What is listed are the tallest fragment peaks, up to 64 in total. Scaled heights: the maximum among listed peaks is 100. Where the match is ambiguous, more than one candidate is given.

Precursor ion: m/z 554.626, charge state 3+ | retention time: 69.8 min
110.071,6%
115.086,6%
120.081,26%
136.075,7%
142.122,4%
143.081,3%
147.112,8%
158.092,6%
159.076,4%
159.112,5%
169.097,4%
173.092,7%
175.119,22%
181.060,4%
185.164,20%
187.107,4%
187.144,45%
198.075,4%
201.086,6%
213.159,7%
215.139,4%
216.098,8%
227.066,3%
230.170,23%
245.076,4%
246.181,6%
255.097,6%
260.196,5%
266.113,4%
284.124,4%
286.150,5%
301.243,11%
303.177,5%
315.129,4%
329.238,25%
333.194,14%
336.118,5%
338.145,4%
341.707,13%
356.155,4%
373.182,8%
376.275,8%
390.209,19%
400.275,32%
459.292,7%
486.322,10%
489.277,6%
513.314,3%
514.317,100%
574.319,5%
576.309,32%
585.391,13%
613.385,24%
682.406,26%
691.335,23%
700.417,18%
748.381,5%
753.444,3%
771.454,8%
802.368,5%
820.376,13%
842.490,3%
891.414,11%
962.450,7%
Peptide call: [+229.1629]-VANVSAAEDSVSQR
Posterior probability: 99%
Mods: a TMT 6/10/11-plex tag on the N-terminus
Monoisotopic mass: 1660.8583 Da
Backbone bonds with an ion: 13 of 13
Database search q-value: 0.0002
From protein: Probable ATP-dependent RNA helicase DDX56 (DDX56, Q9NY93)
Protein positions: 115-128
Taxon: Homo sapiens
Neutral mass: 1660.856 Da
Order not fixed by the main ion series: none
Fragment assignments: b(3) (514.32), y(5) (576.31), b(2) (400.28), b(5)-H2O (682.41), b(1) (329.24), b(4) (613.39), y(6) (691.34), cleaved tag (230.17), y(1) (175.12), y(3) (390.21), b(5) (700.42), a(4) (585.39), y(7) (820.38), a(1) (301.24), y(8) (891.41), a(3) (486.32), y(3)-NH3 (373.18), b(6) (771.45), int. SQ (216.10), y(9) (962.45), int. AE-CO (173.09), y(4) (489.28), y(1)-NH3 (158.09), int. AE (201.09), int. AA-CO (115.09), y(2) (303.18), y(7)-H2O (802.37), int. VS-CO (159.11), y(2)-NH3 (286.15), int. SA (159.08), int. VS (187.11), int. VS-H2O (169.10), int. ED (245.08), int. ED-H2O (227.07), b(7) (842.49), int. AA (143.08), b(6)-H2O (753.44)

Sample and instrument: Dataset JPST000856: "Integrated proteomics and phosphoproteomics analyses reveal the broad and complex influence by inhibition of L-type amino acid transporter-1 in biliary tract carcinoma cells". Sample organism: Homo sapiens. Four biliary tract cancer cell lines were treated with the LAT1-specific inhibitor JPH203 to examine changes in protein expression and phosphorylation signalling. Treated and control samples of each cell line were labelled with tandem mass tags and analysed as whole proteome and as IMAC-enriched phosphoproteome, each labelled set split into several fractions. Conditions of this sample: strain: KKU-100; material: biliary tract cancer cells; extract: whole proteome. The enzyme used for digestion was trypsin. Acquisition instrument: Q Exactive.